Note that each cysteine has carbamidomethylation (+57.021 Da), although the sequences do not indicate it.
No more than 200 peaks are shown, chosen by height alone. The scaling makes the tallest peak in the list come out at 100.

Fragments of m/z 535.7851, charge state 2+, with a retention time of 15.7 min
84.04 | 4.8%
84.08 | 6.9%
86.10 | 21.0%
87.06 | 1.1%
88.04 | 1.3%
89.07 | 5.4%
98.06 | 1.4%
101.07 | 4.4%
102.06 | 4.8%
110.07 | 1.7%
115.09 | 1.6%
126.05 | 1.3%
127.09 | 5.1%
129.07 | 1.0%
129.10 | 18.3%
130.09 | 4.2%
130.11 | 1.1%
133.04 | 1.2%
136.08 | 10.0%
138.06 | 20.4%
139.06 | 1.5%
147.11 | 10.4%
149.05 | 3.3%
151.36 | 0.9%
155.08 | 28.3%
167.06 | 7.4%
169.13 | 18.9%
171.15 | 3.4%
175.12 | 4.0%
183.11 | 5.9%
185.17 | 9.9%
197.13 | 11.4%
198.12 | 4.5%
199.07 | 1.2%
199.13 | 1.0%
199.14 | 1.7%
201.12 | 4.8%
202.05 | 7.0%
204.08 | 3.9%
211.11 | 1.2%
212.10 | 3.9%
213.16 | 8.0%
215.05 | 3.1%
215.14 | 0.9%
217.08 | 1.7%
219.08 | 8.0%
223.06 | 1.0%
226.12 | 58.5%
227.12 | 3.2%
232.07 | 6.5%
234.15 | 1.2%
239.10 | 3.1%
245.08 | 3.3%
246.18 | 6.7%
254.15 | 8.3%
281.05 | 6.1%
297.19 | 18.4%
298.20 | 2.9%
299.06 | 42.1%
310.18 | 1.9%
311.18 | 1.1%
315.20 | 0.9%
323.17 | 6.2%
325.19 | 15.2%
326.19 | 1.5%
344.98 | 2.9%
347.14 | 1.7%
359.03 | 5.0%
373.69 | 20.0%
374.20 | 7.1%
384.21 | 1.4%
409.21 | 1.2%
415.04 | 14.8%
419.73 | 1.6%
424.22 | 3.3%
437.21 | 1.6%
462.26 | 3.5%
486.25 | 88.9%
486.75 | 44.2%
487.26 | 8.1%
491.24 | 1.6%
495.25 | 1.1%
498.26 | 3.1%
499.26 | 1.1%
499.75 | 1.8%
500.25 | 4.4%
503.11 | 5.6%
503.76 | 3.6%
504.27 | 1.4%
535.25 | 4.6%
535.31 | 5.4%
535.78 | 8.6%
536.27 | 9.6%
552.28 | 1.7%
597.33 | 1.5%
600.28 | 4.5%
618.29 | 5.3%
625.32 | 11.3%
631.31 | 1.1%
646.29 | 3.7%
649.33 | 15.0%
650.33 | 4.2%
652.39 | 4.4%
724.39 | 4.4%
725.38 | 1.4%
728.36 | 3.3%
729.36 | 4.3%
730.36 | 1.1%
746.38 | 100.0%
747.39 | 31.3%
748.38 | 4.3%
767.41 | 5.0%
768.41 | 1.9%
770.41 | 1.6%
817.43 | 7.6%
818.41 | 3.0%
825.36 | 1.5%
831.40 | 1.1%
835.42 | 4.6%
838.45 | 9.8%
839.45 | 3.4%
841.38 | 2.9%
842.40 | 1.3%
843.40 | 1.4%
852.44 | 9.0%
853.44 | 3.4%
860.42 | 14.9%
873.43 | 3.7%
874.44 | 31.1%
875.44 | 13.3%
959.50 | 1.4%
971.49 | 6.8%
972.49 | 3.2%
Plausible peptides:
#1 VPGAPPQNYK | firm, 99%
PTMs: none
Bonds covered: 9 of 9
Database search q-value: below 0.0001
Source protein: Acetyltransferase component of pyruvate dehydrogenase complex (NEZAVI_LOCUS15226, A0A9P0MX62)
Protein positions: 274-283
Species: Nezara viridula
Measured neutral mass: 1069.556 Da
Residues the ladder does not order: none
Peak labels: 147.11 is y(1)+ | 310.18 is y(2)+ | 424.22 is y(3)+ | 552.28 is y(4)+ | 649.33 is y(5)+ | 746.38 is y(6)+ | 373.69 is y(6)++ | 817.43 is y(7)+ | 409.21 is y(7)++ | 874.44 is y(8)+ | 971.49 is y(9)+ | 486.25 is y(9)++ | 197.13 is b(2)+ | 254.15 is b(3)+ | 325.19 is b(4)+ | 129.10 is y(1)-H2O+ | 130.09 is y(1)-NH3+ | 729.36 is y(6)-NH3+ | 169.13 is a(2)+ | 297.19 is a(4)+ | 535.78 is precursor++ | 127.09 is int PG-CO | 129.07 is int GA | 155.08 is int PG | 198.12 is int PQ-CO | 226.12 is int PQ | 323.17 is int PPQ | 437.21 is int PPQN | 600.28 is int PPQNY | 84.04 is immonium Q-NH3 | 84.08 is immonium K-NH3 | 87.06 is immonium N | 101.07 is immonium Q | 136.08 is immonium Y | 130.11 is y(1)-H2O+ iso1 | 199.13 is int PQ-CO iso1 | 227.12 is int PQ iso1 | 298.20 is a(4)+ iso1 | 326.19 is b(4)+ iso1 | 374.20 is y(6)++ iso1 | 486.75 is y(9)++ iso1 | 487.26 is y(9)++ iso2 | 650.33 is y(5)+ iso1 | 730.36 is y(6)-NH3+ iso1 | 747.39 is y(6)+ iso1 | 875.44 is y(8)+ iso1 | 972.49 is y(9)+ iso1

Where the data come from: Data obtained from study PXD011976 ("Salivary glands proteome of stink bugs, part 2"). The material is from Nezara viridula. Sample details: material: salivary glands; sex and stage: mature female; extract: soluble protein extract, trypsin digest. Proteins were proteolysed with trypsin. The mass spectrometer used for acquisition was Q Exactive Plus.